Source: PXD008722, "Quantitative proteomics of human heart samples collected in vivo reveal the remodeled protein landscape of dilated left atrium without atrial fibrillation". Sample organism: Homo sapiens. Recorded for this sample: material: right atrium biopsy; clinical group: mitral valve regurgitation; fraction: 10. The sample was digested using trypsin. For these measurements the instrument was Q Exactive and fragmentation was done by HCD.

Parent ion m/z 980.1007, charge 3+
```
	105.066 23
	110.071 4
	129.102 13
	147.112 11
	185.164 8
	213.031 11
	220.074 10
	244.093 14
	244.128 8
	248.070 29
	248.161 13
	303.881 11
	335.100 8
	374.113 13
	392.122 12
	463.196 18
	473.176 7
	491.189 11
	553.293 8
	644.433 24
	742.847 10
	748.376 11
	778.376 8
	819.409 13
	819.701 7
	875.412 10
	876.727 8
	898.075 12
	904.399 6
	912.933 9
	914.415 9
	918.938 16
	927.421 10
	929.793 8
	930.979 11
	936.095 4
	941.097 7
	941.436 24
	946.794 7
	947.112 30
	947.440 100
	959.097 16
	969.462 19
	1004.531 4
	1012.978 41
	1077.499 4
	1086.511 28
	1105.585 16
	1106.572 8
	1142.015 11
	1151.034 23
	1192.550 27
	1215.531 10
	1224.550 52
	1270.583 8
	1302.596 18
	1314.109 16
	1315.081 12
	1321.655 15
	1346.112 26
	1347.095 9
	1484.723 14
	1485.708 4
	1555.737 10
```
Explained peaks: 110.071 [immonium H], 129.102 [y_1-H2O], 147.112 [y_1], 220.074 [a_2], 244.128 [SGV internal], 248.070 [b_2], 248.161 [y_2], 335.100 [b_3], 374.113 [b_4-H2O], 392.122 [b_4], 463.196 [a_5], 473.176 [b_5-H2O], 491.189 [b_5], 553.293 [y_11²⁺], 748.376 [y_7], 778.376 [y_15²⁺], 819.409 [y_8], 875.412 [y_17²⁺], 918.938 [y_18²⁺], 969.462 [y_19²⁺], 1004.531 [y_10], 1012.978 [y_20²⁺], 1077.499 [y_21-H2O²⁺], 1086.511 [y_21²⁺], 1105.585 [y_11], 1142.015 [y_22-H2O²⁺], 1151.034 [y_22²⁺], 1192.550 [y_23-CH4SO²⁺], 1215.531 [y_23-H2O²⁺], 1224.550 [y_23²⁺], 1302.596 [y_25²⁺], 1314.109 [y_26-CH4SO²⁺], 1321.655 [y_13], 1346.112 [y_26²⁺], 1484.723 [y_14], 1555.737 [y_15]
Potential peptides:
1. SC[Carbamidomethyl]SGVM[Oxidation]EFSTSGHAYTDTGKASGNLETK, 0.99
Modified residues: carbamidomethylation on C2 and oxidation on M6 | Precursor mass error: +1.6 ppm | Cleavages seen: 19 of 27 | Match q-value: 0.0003 | Order not shown by the fragments: S1-C2, G12-H13, T16-D17, G19-K20, S22-E26